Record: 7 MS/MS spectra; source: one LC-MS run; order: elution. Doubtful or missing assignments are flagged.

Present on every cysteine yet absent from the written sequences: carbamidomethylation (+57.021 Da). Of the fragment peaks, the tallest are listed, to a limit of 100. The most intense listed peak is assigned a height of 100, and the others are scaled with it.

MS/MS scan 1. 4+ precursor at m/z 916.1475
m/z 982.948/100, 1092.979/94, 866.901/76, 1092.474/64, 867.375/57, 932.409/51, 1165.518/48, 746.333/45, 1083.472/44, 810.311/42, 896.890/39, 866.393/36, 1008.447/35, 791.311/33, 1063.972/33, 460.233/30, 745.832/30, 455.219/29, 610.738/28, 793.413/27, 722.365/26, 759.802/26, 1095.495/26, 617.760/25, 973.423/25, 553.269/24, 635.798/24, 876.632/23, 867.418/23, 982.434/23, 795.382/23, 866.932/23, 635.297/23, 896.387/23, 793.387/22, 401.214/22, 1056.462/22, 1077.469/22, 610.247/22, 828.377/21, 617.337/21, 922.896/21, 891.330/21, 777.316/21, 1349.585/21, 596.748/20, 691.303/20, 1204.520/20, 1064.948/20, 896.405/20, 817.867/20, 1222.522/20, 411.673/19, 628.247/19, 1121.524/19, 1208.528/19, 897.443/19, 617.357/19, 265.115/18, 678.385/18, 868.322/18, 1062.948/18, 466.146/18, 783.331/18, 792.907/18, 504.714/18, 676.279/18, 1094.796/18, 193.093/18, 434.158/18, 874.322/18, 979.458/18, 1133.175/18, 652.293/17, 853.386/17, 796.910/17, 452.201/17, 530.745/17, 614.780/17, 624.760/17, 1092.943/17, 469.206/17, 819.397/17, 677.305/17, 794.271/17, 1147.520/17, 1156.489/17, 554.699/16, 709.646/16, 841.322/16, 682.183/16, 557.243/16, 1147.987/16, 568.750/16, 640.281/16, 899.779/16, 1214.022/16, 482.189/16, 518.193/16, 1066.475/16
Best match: T(+79.97)SLSQDHDAALMQGYTASVDSTHQEDAPSHPER
Certainty: unlikely, 30%
Lower-ranked matches: TS(+79.97)LSQDHDAALMQGYTASVDSTHQEDAPSHPER - unlikely, 30%; TSLS(+79.97)QDHDAALMQGYTASVDSTHQEDAPSHPER - unlikely, 25%
Taxon: Homo sapiens
Ion assignments, assuming the first: {"401.214": "y3", "469.206": "b9-H3PO4^2", "504.714": "b10-H3PO4^2", "518.193": "b9^2", "610.247": "b11^2", "709.646": "y19^3", "722.365": "y6", "745.832": "y13^2", "746.333": "y13^2 M+1", "759.802": "b14-NH3^2", "793.387": "y7", "841.322": "b15-NH3^2", "896.405": "y16^2", "922.896": "y17-H2O^2", "973.423": "y18-H2O^2", "982.434": "y18^2", "1008.447": "b10-H3PO4", "1063.972": "y19^2", "1083.472": "y20-H2O^2", "1092.474": "y20^2", "1092.979": "y20^2 M+1", "1121.524": "b11-H3PO4", "1147.520": "y10-H2O", "1147.987": "y21-NH3^2", "1165.518": "y10", "1349.585": "y25^2"}

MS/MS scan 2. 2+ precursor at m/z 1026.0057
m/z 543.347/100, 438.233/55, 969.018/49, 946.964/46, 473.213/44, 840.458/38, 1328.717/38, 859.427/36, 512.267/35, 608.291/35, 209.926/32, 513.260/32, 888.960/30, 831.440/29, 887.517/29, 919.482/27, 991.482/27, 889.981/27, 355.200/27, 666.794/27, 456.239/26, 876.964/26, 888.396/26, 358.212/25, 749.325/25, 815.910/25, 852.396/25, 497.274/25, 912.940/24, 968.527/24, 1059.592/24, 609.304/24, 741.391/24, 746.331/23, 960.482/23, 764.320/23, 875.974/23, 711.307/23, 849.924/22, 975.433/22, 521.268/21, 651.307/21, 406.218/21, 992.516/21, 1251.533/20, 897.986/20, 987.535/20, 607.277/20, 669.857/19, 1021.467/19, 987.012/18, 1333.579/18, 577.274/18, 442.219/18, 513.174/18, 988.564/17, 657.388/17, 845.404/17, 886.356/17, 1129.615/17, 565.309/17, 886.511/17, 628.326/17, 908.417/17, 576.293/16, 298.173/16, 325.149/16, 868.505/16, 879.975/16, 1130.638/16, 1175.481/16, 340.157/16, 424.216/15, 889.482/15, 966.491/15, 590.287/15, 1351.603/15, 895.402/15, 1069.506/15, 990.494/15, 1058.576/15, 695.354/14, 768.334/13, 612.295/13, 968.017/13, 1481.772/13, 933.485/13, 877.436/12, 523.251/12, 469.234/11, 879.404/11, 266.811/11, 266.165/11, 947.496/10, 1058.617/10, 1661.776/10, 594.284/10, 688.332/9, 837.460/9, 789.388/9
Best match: ASPVTTS(+79.97)PTAATTQNPVLSK
Certainty: likely, 80%
Lower-ranked matches: ASPVTT(+79.97)SPTAATTQNPVLSK - unlikely, 15%
Taxon: Homo sapiens
Ion assignments, assuming the first: {"298.173": "int(PVT)", "340.157": "int(QNP)", "355.200": "b4", "438.233": "b5-H2O", "456.239": "b5", "543.347": "y5", "565.309": "y11^2", "657.388": "y6", "789.388": "y15-H2O^2", "897.986": "y18-H3PO4^2", "946.964": "y18^2", "966.491": "b11-H3PO4", "987.535": "y9", "990.494": "y19^2", "1058.576": "y10", "1129.615": "y11"}

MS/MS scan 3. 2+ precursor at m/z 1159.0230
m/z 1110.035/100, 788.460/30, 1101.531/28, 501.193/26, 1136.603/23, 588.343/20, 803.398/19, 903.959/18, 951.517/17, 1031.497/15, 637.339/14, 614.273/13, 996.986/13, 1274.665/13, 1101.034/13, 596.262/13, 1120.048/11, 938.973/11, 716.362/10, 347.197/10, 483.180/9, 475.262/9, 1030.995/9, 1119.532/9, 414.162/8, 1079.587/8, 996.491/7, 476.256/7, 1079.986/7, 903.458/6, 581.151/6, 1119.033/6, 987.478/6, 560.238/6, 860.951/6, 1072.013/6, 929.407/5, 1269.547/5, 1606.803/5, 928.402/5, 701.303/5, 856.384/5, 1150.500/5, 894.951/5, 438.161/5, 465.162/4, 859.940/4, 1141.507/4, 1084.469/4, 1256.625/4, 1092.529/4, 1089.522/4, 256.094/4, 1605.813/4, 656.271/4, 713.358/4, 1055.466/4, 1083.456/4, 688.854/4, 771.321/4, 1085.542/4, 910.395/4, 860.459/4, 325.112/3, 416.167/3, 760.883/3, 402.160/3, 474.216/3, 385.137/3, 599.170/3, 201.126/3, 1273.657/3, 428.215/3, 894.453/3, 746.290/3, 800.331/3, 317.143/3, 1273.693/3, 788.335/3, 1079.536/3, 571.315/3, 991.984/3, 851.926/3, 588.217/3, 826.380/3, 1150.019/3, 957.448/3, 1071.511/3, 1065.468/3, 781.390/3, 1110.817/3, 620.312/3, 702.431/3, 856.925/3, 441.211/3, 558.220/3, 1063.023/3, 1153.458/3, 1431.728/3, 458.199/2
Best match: SAS(+79.97)DASISSGTHGQYSILQTAR
Certainty: probable, 90%
Lower-ranked matches: SASDAS(+79.97)ISSGTHGQYSILQTAR - unlikely, 5%
Calculated monoisotopic mass: 2316.0383 Da | Taxon: Homo sapiens
Ion assignments, assuming the first: {"347.197": "y3", "414.162": "b5-H3PO4", "475.262": "y4", "501.193": "b6-H3PO4", "571.315": "y5-NH3", "581.151": "b6-H2O", "588.343": "y5", "599.170": "b6", "614.273": "b7-H3PO4", "637.339": "y11^2", "701.303": "b8-H3PO4", "716.362": "y13^2", "788.335": "b9-H3PO4", "788.460": "y7", "803.398": "y15^2", "859.940": "y16^2", "894.453": "y17-H2O^2", "894.951": "y17-NH3^2", "903.458": "y17^2", "938.973": "y18^2", "951.517": "y8", "996.491": "y19^2", "996.986": "y19^2 M+1", "1030.995": "y20-H3PO4^2", "1031.497": "y20-H3PO4^2 M+1", "1079.587": "y9", "1079.986": "y20^2", "1083.456": "b12-H3PO4", "1084.469": "b12-H3PO4 M+1", "1110.035": "precursor-H3PO4^2", "1136.603": "y10", "1150.019": "precursor-H2O^2", "1150.500": "precursor-NH3^2", "1256.625": "y11-NH3", "1273.657": "y11", "1431.728": "y13", "1605.813": "y15", "1606.803": "y15 M+1"}

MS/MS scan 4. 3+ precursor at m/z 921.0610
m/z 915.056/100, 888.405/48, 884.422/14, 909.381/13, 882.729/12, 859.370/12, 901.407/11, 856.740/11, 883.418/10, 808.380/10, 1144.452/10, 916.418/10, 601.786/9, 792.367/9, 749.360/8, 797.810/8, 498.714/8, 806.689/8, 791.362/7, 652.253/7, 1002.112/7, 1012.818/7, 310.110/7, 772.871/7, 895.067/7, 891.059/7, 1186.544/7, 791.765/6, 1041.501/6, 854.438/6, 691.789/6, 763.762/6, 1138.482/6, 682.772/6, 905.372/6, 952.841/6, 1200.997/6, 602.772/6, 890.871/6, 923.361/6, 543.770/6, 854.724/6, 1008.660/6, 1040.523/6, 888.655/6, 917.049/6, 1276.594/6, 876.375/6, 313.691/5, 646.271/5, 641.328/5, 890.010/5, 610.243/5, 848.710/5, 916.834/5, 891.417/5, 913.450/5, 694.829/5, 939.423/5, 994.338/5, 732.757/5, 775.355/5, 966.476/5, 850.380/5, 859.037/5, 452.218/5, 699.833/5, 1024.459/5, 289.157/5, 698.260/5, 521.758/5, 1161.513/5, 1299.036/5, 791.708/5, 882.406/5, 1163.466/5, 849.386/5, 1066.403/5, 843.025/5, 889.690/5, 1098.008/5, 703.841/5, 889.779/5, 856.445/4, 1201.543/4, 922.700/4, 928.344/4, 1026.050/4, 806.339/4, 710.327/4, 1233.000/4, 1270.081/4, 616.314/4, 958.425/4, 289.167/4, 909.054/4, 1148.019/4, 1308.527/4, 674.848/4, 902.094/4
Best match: EGS(+79.97)GRFS(+79.97)LPGATCLQGEGQGHLSQK
Certainty: probable, 90%
Calculated monoisotopic mass: 2760.1728 Da | Taxon: Homo sapiens
Ion assignments: {"610.243": "b11^2", "641.328": "y12^2", "652.253": "b12-NH3^2", "691.789": "b13-H3PO4^2", "854.438": "y8", "859.037": "y23^3", "859.370": "y23^3 M+1", "884.422": "y17^2", "888.405": "precursor-H3PO4^3", "905.372": "b17-H3PO4^2", "915.056": "precursor-H2O^3", "966.476": "y9-NH3", "994.338": "b8", "1024.459": "y19^2", "1040.523": "y10", "1066.403": "b20-H2O^2", "1098.008": "y20^2", "1299.036": "b24-H2O^2"}

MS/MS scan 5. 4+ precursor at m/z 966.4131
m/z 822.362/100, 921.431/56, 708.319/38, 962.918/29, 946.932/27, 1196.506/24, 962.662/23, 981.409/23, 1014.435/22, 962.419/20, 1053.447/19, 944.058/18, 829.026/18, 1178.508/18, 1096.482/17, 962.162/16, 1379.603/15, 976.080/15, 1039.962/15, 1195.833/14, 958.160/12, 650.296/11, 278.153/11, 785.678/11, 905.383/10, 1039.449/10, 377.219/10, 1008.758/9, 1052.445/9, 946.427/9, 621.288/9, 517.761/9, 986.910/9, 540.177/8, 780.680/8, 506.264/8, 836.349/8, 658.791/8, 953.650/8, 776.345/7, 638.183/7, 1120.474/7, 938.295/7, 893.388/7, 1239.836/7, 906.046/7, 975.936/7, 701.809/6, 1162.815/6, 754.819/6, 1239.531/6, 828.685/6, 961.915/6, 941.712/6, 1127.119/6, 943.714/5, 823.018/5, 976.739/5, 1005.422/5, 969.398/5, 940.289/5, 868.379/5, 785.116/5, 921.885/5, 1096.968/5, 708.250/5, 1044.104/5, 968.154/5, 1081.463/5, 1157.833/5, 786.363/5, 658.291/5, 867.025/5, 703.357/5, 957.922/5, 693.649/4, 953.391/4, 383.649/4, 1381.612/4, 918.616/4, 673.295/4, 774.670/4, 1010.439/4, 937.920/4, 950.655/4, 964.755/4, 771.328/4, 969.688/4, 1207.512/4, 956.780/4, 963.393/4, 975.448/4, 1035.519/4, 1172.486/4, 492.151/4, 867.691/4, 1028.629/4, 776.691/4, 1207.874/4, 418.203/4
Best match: RTSDPSAAVNHVS(+79.97)STTSLGENYEDDDLVNSDEVMK
Certainty: unlikely, 20%
Lower-ranked matches: RTSDPSAAVNHVSSTTS(+79.97)LGENYEDDDLVNSDEVMK - unlikely, 20%; RTS(+79.97)DPSAAVNHVSSTTSLGENYEDDDLVNSDEVMK - unlikely, 15%; RTSDPSAAVNHVSSTT(+79.97)SLGENYEDDDLVNSDEVMK - unlikely, 10%
Ion assignments, assuming the first: {"278.153": "y2", "377.219": "y3", "506.264": "y4", "517.761": "y9^2", "621.288": "y5", "650.296": "b19^3", "701.809": "b13^2", "708.319": "y6", "754.819": "y13^2", "785.678": "b22^3", "786.363": "b8", "822.362": "y7", "828.685": "b23^3", "836.349": "y14^2", "867.025": "b24^3", "893.388": "y15^2", "905.383": "b25^3", "921.431": "y8", "937.920": "b18-NH3^2", "943.714": "b26^3", "946.427": "b18^2", "961.915": "precursor-H2O^4", "962.162": "precursor-NH3^4", "962.419": "precursor-NH3^4 M+1", "962.662": "precursor-NH3^4 M+2", "962.918": "precursor-NH3^4 M+3", "981.409": "b27^3", "1014.435": "b28^3", "1039.449": "b20^2", "1052.445": "b29^3", "1081.463": "b30^3", "1096.482": "b21^2", "1162.815": "b32^3", "1178.508": "y21-H2O^2", "1195.833": "b33^3", "1239.531": "b34^3", "1379.603": "y12"}

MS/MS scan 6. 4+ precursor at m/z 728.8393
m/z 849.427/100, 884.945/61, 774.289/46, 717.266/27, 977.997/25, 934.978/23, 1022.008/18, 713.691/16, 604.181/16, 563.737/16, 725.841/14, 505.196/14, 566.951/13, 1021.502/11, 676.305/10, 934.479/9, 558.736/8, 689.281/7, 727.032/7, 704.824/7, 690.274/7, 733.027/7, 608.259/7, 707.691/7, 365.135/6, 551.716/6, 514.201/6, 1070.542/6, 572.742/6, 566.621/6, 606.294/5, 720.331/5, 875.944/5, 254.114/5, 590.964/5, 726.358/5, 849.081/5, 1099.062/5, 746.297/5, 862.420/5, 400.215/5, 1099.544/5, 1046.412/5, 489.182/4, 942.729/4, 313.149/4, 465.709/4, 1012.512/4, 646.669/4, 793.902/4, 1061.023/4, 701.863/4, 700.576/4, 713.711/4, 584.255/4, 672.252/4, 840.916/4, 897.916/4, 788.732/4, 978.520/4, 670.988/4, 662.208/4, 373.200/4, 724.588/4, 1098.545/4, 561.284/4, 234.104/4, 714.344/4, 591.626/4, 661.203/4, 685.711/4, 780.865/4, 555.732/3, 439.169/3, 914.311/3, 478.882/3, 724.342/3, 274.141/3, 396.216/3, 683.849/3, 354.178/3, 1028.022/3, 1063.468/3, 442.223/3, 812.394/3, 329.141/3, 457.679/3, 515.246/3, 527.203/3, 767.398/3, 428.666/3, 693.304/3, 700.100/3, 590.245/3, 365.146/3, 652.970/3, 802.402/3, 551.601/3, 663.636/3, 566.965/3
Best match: GGHS(+79.97)GQLGPSSVAPSFRPEDELEHLTK
Certainty: probable, 90%
Calculated monoisotopic mass: 2911.3502 Da | Taxon: Homo sapiens
Ion assignments: {"274.141": "int(SSV)", "514.201": "b11-H2O^2", "563.737": "b12-H2O^2", "566.621": "y14^3", "572.742": "b12^2", "584.255": "int(PEDEL)", "604.181": "b6", "608.259": "b13^2", "676.305": "b8-H3PO4", "683.849": "y11^2", "713.691": "y19^3", "717.266": "b7", "724.342": "precursor-H2O^4", "724.588": "precursor-NH3^4", "746.297": "a8", "774.289": "b8", "840.916": "y14-NH3^2", "849.427": "y14^2", "875.944": "y15-H2O^2", "884.945": "y15^2", "934.479": "y16^2", "977.997": "y17^2", "1012.512": "y18-H2O^2", "1021.502": "y18^2", "1022.008": "y18^2 M+1", "1061.023": "y19-H2O^2", "1098.545": "y20^2"}

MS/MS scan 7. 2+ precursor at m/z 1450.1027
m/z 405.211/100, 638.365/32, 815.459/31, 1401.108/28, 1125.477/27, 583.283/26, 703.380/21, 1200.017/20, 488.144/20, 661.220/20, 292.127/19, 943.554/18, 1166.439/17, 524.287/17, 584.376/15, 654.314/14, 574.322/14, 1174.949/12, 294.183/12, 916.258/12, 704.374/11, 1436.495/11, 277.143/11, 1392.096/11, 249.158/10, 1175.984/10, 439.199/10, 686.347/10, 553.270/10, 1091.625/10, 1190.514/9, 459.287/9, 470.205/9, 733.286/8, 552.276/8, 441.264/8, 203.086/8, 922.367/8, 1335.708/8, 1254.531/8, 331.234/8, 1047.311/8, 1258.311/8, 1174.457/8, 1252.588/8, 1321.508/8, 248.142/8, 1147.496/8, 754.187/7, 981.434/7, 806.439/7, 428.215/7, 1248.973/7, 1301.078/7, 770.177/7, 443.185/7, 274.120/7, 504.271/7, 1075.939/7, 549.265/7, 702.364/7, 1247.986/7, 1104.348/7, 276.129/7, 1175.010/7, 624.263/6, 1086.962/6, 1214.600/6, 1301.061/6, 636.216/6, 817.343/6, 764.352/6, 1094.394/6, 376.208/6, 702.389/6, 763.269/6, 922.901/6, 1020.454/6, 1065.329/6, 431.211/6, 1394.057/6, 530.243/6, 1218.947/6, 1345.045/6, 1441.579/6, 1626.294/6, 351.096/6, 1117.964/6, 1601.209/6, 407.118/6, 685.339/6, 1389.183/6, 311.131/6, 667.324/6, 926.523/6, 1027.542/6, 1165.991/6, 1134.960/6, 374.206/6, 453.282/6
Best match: IYQFPDCDS(+79.97)DEDEDFKLQDQALK
Certainty: probable, 90%
Calculated monoisotopic mass: 2898.1943 Da | Taxon: Homo sapiens
Ion assignments: {"249.158": "a2", "331.234": "y3", "405.211": "b3", "439.199": "int(YQF)", "443.185": "int(QDQA)", "459.287": "y4", "488.144": "int(PDCD)", "524.287": "a4", "552.276": "b4", "574.322": "y5", "685.339": "y6-NH3", "702.389": "y6", "764.352": "b6", "815.459": "y7", "922.367": "y15-NH3^2", "926.523": "y8-NH3", "943.554": "y8", "1125.477": "y19-H3PO4^2", "1174.457": "y19^2", "1174.949": "y19^2 M+1", "1247.986": "y20^2", "1401.108": "precursor-H3PO4^2", "1441.579": "precursor-NH3^2"}

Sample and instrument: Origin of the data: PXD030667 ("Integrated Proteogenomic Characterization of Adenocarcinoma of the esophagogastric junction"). Species: Homo sapiens. Peptides were produced with trypsin as the protease. The instrument in this experiment was autoflex.